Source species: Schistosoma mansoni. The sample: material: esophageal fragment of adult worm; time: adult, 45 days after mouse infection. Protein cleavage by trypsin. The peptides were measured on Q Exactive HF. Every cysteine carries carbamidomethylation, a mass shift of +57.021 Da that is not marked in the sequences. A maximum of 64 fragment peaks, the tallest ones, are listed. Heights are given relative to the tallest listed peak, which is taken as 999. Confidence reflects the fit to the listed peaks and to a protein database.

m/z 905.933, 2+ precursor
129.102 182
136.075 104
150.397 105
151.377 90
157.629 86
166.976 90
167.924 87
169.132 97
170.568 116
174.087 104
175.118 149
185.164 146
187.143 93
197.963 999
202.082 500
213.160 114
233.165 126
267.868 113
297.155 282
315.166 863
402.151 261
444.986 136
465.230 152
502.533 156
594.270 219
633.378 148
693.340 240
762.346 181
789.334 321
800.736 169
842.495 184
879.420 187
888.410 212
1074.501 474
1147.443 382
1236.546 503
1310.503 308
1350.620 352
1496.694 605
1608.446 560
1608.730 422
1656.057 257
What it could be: {"NSIFINNEWVESSSGK": "90%"}
Modified residues: none; Molecular formula: C79H119N21O28; Calculated monoisotopic mass: 1809.8533 Da; Source protein: Putative aldehyde dehydrogenase (G4VN20); Position in protein: 39-54; Neutral mass: 1809.851 Da; Residues the ladder does not order: N1-S2, F4-I5, N6-E8, S12-K16
Fragment assignments: y1-H2O (129.102), a2 (174.087), b2 (202.082), b3-H2O (297.155), b3 (315.166), y5 (465.230), y6 (594.270), y7 (693.340), y8 (879.420), y11 (1236.546), y13 (1496.694)